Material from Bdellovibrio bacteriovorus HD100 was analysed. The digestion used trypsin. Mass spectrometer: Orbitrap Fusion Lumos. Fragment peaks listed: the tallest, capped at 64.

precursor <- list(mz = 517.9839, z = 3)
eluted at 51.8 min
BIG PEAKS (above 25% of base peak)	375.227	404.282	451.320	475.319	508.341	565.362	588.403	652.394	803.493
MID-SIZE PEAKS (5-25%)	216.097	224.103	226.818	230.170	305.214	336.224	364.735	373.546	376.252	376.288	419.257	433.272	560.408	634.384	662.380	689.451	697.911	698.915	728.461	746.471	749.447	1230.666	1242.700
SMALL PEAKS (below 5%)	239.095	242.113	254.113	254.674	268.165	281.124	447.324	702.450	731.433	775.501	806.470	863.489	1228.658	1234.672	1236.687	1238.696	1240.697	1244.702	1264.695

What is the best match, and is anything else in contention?
[+304.2071]-VAITGGPSGGK[+304.2071] 99%

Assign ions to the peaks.
451.320  y1
508.341  y2
254.674  y2++
565.362  y3
652.394  y4
749.447  y5
375.227  y5++
806.470  y6
863.489  y7
404.282  b1
475.319  b2
588.403  b3
689.451  b4
746.471  b5
803.493  b6
634.384  y4-H2O
731.433  y5-H2O
728.461  b5-H2O
376.288  a1
447.324  a2
560.408  a3
775.501  a6
216.097  internal-TGG
224.103  internal-GPS-H2O
242.113  internal-GPS
305.214  cleaved tag